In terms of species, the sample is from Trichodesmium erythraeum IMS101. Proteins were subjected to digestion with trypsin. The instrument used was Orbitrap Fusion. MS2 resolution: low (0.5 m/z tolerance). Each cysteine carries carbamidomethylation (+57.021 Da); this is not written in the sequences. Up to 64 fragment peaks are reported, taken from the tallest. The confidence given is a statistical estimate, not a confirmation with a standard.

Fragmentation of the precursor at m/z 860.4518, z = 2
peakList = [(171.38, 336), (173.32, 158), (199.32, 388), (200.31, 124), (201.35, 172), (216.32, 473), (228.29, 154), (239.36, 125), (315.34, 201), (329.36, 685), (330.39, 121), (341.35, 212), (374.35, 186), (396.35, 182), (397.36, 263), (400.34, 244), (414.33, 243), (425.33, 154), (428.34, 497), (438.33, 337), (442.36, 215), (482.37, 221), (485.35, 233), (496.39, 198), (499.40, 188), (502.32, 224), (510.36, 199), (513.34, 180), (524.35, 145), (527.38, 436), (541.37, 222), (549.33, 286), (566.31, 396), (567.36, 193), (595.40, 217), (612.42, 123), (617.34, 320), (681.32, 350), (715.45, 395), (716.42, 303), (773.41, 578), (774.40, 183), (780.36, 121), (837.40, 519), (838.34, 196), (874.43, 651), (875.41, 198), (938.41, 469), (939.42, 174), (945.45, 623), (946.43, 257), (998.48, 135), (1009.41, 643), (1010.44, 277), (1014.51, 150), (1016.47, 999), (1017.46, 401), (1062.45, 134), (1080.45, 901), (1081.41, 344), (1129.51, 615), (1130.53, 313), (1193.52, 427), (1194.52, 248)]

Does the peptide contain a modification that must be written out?
Yes, the peptide bears oxidation on M14.

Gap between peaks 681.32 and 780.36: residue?
Gap 99.04: valine (V), residue mass 99.07.

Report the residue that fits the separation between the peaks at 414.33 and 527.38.
The residue matching the gap of 113.05 is leucine or isoleucine (L/I), residue mass 113.08.

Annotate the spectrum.
171.38 → a2
199.32 → b2
396.35 → b4-H2O
397.36 → b4-NH3
414.33 → b4
438.33 → y4
499.40 → a5
510.36 → b5-NH3
527.38 → b5
549.33 → y5-NH3
566.31 → y5
567.36 → y5 13C
612.42 → a6
681.32 → y6
780.36 → y7
837.40 → y8
838.34 → y8 13C
938.41 → y9
939.42 → y9 13C
1009.41 → y10
1010.44 → y10 13C
1062.45 → y11-H2O
1080.45 → y11
1081.41 → y11 13C
1193.52 → y12
1194.52 → y12 13C

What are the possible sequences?
VVTNLLAATGVDQM[Oxidation]GSK
P(correct): 99%

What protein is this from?
Conserved TM helix (Tery_0500, Q118W9), residues 262 to 278.

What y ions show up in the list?
y4, y5, y6, y7, y8, y9, y10, y11 and y12.

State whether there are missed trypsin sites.
No.